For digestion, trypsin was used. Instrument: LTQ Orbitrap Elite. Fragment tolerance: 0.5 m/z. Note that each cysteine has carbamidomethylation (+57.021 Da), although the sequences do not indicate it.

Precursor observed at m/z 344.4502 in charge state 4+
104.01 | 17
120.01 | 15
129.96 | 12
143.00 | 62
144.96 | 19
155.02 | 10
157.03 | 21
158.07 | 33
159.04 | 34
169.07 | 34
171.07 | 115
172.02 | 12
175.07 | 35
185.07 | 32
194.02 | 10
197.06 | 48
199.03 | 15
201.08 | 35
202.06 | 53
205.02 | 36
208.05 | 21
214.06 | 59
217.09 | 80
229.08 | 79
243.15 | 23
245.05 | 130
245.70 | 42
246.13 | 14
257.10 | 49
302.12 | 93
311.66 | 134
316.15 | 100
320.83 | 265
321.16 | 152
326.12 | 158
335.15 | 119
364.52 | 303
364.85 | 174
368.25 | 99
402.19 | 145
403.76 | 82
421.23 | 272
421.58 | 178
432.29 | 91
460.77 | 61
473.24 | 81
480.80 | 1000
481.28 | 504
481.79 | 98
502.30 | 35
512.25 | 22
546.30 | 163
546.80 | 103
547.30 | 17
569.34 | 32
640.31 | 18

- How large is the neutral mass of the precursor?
  The calculation (m/z − 1.00728) × 4 returns 1373.772 Da.

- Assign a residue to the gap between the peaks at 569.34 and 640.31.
  Subtraction gives 70.97, which matches the residue mass of alanine (A) (71.04).

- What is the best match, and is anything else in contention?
  #1 IGIMPGAIHRPGR (99%)

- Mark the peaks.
  158.07 = y1-NH3, 171.07 = b2, 175.07 = y1, 243.15 = y4^2, 311.66 = y5^2 or b7-H2O^2, 320.83 = b7^2, 364.52 = y10^3, 368.25 = y6^2 or b8-H2O^2, 403.76 = y7^2, 421.58 = y12^3, 432.29 = y8^2, 480.80 = y9^2, 512.25 = b5, 546.30 = y10^2, 569.34 = b6, 640.31 = b7